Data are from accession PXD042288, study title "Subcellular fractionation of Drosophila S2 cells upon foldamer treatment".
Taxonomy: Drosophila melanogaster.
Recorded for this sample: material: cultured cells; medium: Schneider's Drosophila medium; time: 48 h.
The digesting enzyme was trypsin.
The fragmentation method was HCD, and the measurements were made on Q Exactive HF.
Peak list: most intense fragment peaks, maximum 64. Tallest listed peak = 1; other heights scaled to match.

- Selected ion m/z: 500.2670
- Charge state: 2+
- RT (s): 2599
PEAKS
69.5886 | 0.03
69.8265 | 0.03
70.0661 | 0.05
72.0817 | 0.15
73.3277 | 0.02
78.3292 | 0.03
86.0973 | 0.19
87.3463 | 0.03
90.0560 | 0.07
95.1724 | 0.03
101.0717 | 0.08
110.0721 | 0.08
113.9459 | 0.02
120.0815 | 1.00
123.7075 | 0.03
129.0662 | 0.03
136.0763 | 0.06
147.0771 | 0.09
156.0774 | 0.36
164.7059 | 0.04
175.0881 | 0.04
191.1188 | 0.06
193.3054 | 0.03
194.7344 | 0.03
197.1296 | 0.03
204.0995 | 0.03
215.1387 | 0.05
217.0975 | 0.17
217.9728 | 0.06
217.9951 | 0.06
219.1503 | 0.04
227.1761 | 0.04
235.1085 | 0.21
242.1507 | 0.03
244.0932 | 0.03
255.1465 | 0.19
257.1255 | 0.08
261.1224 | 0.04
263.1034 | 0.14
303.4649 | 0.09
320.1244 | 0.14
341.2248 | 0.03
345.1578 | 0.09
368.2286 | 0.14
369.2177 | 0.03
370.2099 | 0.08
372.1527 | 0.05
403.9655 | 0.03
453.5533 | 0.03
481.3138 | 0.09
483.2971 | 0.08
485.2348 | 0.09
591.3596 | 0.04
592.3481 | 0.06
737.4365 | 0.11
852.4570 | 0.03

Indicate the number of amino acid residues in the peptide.
Its length is 9 residues.

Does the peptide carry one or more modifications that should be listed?
No, none to report.

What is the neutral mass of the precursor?
Using (m/z − 1.00728) × 2, the mass is 998.519 Da.

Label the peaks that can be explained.
156.0774 = y1 +H | 255.1465 = y2 +V | 368.2286 = y3 +I | 481.3138 = y4 +I | 737.4365 = y7 +GAQ | 369.2177 = y7^2 | 852.4570 = y8 +D | 263.1034 = b2 +FD | 320.1244 = b3 +G | 592.3481 = y5-NH3 | 235.1085 = a2 | 129.0662 = internal-GA | 227.1761 = internal-II | 242.1507 = internal-QI | 244.0932 = internal-DGA | 257.1255 = internal-GAQ | 370.2099 = internal-GAQI | 372.1527 = internal-DGAQ | 72.0817 = imm. V | 86.0973 = imm. L/I | 101.0717 = imm. Q | 110.0721 = imm. H | 120.0815 = imm. F

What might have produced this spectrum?
FDGAQIIVH 99%

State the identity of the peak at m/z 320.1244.
m/z 320.1244 = b3; the first 3 residues (FDG), charge 1+.

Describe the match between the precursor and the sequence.
Calculation gives m/z 500.2665, hence an error of +0.9 ppm.

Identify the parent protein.
Coactosin-like protein (CG6891, Q8MQZ6), residues 156 to 164 (other genes whose proteins hold it: 2).

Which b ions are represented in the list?
b2 and b3.